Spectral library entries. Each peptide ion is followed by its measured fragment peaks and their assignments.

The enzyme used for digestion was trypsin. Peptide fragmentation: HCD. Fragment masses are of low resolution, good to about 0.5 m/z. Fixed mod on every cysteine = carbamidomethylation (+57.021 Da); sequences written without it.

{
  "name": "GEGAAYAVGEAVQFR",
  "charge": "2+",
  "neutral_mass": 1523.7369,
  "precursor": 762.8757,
  "data": [[136.2, 19, "imm(Y)"], [139.9, 12], [147.2, 15], [159.2, 36, "a2+"], [166.0, 13], [173.0, 16], [175.1, 20, "y1+"], [183.1, 12], [185.1, 21], [186.1, 15], [195.1, 17], [197.1, 20], [212.3, 16], [215.1, 20], [226.3, 18, "b3-H2O+"], [244.1, 21, "b3+"], [258.1, 16], [259.0, 15], [261.1, 13], [263.9, 14], [265.2, 14], [269.9, 16], [284.0, 12], [287.2, 33], [300.3, 15], [304.3, 13, "y2-H2O+"], [315.3, 30, "b4+"], [322.3, 44, "y2+"], [328.2, 19], [334.1, 14], [339.2, 17], [342.2, 13], [350.4, 26], [360.2, 15], [364.2, 28], [369.3, 12], [371.3, 15], [372.3, 16], [376.2, 24], [377.1, 12], [382.7, 12], [386.2, 15, "b5+"], [399.2, 17], [414.2, 28], [416.2, 15], [419.2, 20], [433.2, 15], [441.3, 13], [464.0, 15], [468.2, 23], [488.1, 15], [498.5, 15], [515.5, 15], [517.3, 16], [518.3, 18], [528.6, 16], [529.4, 12], [538.3, 37], [552.2, 12], [557.4, 12], [563.4, 20], [576.3, 13], [580.2, 12], [585.3, 12], [590.5, 15], [601.4, 15], [603.3, 20], [618.3, 19], [659.0, 15], [686.1, 26], [690.2, 18], [691.3, 16], [693.4, 20], [698.4, 19], [719.6, 33, "b8+"], [724.1, 14], [732.8, 17], [744.6, 42], [758.3, 13], [793.3, 16], [800.4, 15], [806.5, 100, "y7+"], [832.5, 14], [836.5, 13], [905.6, 53, "y8+ or b10+"], [906.9, 19], [912.6, 13], [914.2, 18], [918.2, 19], [976.7, 99, "y9+"], [977.9, 36, "y9+ isotope"], [990.7, 19], [991.8, 61], [992.8, 21], [1003.1, 13], [1077.5, 13], [1121.4, 14], [1139.9, 56, "y10+"], [1182.7, 12], [1247.9, 18]]
}
Reliability: near certain